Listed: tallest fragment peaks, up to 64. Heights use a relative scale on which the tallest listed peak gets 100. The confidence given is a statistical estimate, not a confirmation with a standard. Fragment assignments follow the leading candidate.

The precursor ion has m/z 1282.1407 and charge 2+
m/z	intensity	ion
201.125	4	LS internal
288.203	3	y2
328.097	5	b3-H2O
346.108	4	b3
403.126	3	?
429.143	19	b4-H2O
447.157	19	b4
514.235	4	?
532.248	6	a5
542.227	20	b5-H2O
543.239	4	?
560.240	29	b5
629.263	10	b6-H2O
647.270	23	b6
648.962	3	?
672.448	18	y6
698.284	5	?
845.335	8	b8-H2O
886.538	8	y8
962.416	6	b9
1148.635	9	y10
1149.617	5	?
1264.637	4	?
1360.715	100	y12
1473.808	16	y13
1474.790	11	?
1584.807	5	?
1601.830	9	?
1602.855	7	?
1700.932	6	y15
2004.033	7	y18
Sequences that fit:
1) (-17.03)-QSM(+15.99)TLSSEVQIPDFDVDLGTILR	99%
Modifications: cyclisation to pyroglutamate on the N-terminus and oxidation on M3 | Chemical formula: C111H179N27O40S | Precursor error: +5.7 ppm | Explained intensity: 84% | Cleavages seen: 12 of 22 | Measured neutral mass: 2562.267 Da | Order not fixed by the main ion series: Q1-M3, S7-E8, P12-D13, F14-D15, V16-D17, L18-I21, L22-R23

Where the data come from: Biotin labelling (50 µM); streptavidin bead enrichment; SP3 tryptic digestion; nanoLC on HSS-T3 C18 with a 40-min gradient; Orbitrap Exploris 480 positive-mode DDA Top10; label-free quantification in MaxQuant; three technical replicates. The sample: organism: Plasmodium falciparum; strain: NF54; extract: streptavidin pull-down of biotinylated proteins; method: nanoLC-MS/MS Orbitrap Exploris 480 DDA positive mode. Enzymatic digestion was performed using trypsin. Fragment ions were generated by HCD.